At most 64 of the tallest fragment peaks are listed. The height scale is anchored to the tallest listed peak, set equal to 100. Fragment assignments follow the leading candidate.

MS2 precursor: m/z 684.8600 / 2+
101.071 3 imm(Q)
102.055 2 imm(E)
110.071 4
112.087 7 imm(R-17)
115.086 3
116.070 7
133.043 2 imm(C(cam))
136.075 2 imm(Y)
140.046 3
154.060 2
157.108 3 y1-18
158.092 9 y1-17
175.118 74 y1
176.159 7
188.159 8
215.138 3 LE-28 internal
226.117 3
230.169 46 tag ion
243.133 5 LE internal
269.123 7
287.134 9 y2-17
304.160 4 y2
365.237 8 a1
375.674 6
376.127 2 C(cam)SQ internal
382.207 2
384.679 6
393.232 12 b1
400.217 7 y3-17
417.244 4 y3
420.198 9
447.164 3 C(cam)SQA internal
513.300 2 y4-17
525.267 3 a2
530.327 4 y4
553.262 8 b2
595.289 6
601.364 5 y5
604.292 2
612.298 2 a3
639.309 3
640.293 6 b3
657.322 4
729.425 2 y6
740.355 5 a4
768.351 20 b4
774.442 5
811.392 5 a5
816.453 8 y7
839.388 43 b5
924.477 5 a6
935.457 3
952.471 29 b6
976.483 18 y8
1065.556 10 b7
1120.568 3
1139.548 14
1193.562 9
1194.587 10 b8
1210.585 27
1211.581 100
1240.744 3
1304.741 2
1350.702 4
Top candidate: (tmt)-YC(cam)SQALLER - secure
PTMs: a TMT 6/10/11-plex tag on the N-terminus and carbamidomethylation on C2
Monoisotopic mass: 1367.7070 Da
Mass error: -1.2 ppm
Observed mass: 1367.705 Da
Stretches of unproven order: none

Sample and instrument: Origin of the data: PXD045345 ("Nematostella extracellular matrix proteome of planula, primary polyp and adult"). In terms of species, the sample is from Nematostella vectensis. Enzyme used for proteolysis: trypsin. MS/MS acquired on Q Exactive.